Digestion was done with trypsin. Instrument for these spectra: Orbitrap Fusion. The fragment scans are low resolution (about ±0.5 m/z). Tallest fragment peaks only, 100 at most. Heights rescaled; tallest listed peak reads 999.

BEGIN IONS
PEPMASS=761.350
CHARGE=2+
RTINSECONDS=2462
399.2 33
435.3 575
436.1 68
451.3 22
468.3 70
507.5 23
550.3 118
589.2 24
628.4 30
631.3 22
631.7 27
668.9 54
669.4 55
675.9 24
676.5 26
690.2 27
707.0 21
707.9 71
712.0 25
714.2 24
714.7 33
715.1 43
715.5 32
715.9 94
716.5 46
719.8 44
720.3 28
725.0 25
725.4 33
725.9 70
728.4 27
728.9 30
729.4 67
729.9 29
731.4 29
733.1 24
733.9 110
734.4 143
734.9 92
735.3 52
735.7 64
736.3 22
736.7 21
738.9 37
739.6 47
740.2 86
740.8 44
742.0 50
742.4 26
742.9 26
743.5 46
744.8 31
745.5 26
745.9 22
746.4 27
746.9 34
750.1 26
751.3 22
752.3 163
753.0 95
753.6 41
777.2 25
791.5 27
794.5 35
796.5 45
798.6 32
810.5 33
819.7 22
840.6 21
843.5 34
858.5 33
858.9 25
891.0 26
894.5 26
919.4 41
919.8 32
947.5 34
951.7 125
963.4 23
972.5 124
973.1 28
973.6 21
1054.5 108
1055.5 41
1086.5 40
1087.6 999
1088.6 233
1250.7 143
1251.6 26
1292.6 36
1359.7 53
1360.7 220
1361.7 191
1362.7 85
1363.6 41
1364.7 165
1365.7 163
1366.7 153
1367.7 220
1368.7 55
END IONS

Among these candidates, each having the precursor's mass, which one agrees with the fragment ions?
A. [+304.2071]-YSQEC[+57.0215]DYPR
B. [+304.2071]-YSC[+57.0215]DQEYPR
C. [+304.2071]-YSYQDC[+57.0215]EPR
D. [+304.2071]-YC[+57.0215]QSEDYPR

D = [+304.2071]-YC[+57.0215]QSEDYPR. b and y ions matched to peaks: 7 for A, 6 for B, 4 for C and 10 for D.

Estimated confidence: highly likely
Annotation: 435.3 = y3 | 436.1 = y3 iso1 | 468.3 = b1 | 550.3 = y4 | 628.4 = b2 | 728.4 = a3 | 752.3 = p-H2O++ | 843.5 = b4 | 894.5 = y7 | 972.5 = b5 | 1054.5 = y8 | 1055.5 = y8 iso1 | 1087.6 = b6 | 1088.6 = b6 iso1 | 1250.7 = b7 | 1251.6 = b7 iso1